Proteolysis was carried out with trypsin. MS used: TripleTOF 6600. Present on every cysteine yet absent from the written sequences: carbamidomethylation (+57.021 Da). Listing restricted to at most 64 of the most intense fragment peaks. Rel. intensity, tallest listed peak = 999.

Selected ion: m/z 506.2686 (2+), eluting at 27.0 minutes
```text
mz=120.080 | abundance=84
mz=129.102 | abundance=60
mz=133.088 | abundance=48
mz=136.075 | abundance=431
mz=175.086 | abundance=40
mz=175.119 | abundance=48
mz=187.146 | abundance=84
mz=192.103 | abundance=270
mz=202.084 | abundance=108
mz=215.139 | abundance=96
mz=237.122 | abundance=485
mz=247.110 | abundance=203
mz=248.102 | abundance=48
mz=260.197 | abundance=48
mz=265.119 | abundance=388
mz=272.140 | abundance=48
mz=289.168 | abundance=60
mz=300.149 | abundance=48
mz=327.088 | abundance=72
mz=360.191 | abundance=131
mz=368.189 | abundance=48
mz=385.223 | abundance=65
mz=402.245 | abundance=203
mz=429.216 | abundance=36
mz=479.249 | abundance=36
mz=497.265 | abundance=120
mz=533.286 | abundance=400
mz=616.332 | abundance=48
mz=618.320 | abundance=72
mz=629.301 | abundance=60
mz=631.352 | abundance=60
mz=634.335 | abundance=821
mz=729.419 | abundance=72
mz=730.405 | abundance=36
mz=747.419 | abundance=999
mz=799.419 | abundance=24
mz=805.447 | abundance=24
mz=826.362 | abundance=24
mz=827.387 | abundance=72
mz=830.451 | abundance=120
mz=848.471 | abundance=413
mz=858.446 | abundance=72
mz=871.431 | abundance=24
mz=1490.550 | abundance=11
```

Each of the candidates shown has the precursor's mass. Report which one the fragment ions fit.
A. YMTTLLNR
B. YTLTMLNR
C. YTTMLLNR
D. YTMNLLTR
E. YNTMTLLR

Answer: B
Counting the matched b and y ions gives 3 for A, 8 for B, 5 for C, 4 for D and 2 for E.

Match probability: 0.99
Peak annotations: 136.075 = immonium Y | 175.119 = y1 | 215.139 = internal TL | 237.122 = a2 | 247.110 = b2-H2O | 265.119 = b2 | 272.140 = y2-NH3 | 360.191 = b3-H2O | 385.223 = y3-NH3 | 402.245 = y3 | 479.249 = b4 | 497.265 = p-H2O(2+) | 533.286 = y4 | 616.332 = y5-H2O | 634.335 = y5 | 729.419 = y6-H2O | 747.419 = y6 | 830.451 = y7-H2O | 848.471 = y7